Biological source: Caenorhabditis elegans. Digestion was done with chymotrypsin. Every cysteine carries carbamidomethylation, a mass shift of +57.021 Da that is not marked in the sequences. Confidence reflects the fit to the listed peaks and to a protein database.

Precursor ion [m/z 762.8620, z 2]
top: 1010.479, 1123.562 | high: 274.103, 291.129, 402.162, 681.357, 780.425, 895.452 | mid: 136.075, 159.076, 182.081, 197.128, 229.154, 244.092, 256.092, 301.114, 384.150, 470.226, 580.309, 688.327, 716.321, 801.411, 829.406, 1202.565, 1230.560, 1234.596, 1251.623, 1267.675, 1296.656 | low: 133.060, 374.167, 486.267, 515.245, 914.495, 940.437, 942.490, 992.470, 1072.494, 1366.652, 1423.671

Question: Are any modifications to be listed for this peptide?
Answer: No modifications to list.

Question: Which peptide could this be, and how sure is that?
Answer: TGDQLDDVTRELY (almost certain)

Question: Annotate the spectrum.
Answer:
- 136.075: immonium Y
- 159.076: b2+
- 182.081: y1+
- 244.092: internal-DQ
- 256.092: b3-H2O+
- 274.103: b3+
- 301.114: internal-GDQ
- 374.167: a4+
- 384.150: b4-H2O+
- 402.162: b4+
- 486.267: internal-VTRE
- 515.245: b5+
- 580.309: y4+
- 681.357: y5+
- 780.425: y6+
- 895.452: y7+
- 992.470: y8-H2O+
- 1010.479: y8+
- 1123.562: y9+
- 1202.565: a11+
- 1230.560: b11+
- 1234.596: y10-NH3+
- 1251.623: y10+
- 1366.652: y11+
- 1423.671: y12+